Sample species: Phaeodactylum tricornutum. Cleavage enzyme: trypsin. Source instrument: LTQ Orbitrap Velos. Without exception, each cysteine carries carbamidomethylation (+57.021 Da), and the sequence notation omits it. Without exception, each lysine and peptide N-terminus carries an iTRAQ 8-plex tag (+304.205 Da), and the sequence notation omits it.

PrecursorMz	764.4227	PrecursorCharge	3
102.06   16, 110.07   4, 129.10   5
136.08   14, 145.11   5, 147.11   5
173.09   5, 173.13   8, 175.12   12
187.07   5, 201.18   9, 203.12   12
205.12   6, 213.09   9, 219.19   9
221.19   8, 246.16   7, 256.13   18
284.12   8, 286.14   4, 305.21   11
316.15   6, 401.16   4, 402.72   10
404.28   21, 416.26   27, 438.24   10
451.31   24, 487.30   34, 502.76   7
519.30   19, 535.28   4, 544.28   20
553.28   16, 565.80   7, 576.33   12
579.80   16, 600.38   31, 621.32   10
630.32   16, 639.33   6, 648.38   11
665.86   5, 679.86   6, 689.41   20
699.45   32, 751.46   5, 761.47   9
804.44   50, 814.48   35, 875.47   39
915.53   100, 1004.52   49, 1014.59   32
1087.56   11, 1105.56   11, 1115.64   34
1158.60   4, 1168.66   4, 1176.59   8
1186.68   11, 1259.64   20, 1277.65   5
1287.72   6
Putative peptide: VDGLDAETATVTDVLAGIAR
Chance of being right: 0.99
Alternative assignments: none
Mods: only the fixed ones
Formula: C91[13C]7H167N26[15N]O35
Calculated monoisotopic mass: 2290.2323 Da
Mass error: +6.1 ppm
Share of listed intensity explained: 69%
Bonds covered: 18 of 19
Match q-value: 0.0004
Protein match: MPN domain-containing protein (PTTT1_LOCUS44252, A0A8J9TKL9)
Location: 14-33
Species: Phaeodactylum tricornutum
Precursor neutral mass: 2290.246 Da
Order not fixed by the main ion series: G17-I18
Annotated peaks: 102.06 E immonium, 173.09 internal TA, 175.12 y1, 187.07 internal DA, 246.16 y2, 286.14 internal DGL, 305.21 cleaved tag, 316.15 internal VTD, 404.28 b1, 416.26 y4, 487.30 y5, 519.30 b2, 576.33 b3, 600.38 y6, 689.41 b4, 699.45 y7, 804.44 b5, 814.48 y8, 875.47 b6, 915.53 y9, 1004.52 b7, 1014.59 y10, 1087.56 b8-H2O, 1105.56 b8, 1115.64 y11, 1158.60 b9-H2O, 1168.66 y12-H2O, 1176.59 b9, 1186.68 y12, 1259.64 b10-H2O, 1277.65 b10, 1287.72 y13